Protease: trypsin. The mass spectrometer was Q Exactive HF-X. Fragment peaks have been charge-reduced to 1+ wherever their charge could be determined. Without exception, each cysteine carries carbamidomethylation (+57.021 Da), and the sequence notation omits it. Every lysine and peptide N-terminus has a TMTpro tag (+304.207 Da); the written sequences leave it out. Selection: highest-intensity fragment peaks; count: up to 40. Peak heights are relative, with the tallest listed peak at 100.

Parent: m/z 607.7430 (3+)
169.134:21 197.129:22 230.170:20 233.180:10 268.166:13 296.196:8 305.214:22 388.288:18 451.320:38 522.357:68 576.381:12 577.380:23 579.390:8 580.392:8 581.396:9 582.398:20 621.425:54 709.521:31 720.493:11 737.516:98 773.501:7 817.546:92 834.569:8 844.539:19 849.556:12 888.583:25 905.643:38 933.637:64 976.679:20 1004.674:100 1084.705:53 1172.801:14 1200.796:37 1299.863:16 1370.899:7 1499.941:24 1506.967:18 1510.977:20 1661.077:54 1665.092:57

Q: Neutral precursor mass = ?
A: 1820.207 Da, the result of (m/z minus 1.00728) times 3.

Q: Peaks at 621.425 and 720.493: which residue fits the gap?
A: The interval measures 99.068 and matches valine (V), residue mass 99.068.

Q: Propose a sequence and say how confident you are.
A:
1. KPVAPVVAK: 99%

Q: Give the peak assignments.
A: 169.134 (int. PV-CO); 197.129 (int. PV); 268.166 (int. PVA); 296.196 (int. PVV); 305.214 (whole tag); 451.320 (y1); 522.357 (y2); 621.425 (y3); 709.521 (a1); 720.493 (y4); 737.516 (b1); 817.546 (y5); 834.569 (b2); 888.583 (y6); 905.643 (a3); 933.637 (b3); 976.679 (a4); 1004.674 (b4); 1084.705 (y8); 1172.801 (a6); 1200.796 (b6); 1299.863 (b7); 1370.899 (b8)

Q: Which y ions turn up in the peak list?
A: y1, y2, y3, y4, y5, y6 and y8.

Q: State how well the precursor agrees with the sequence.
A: Theoretical m/z = 607.7429, thus error = +0.1 ppm.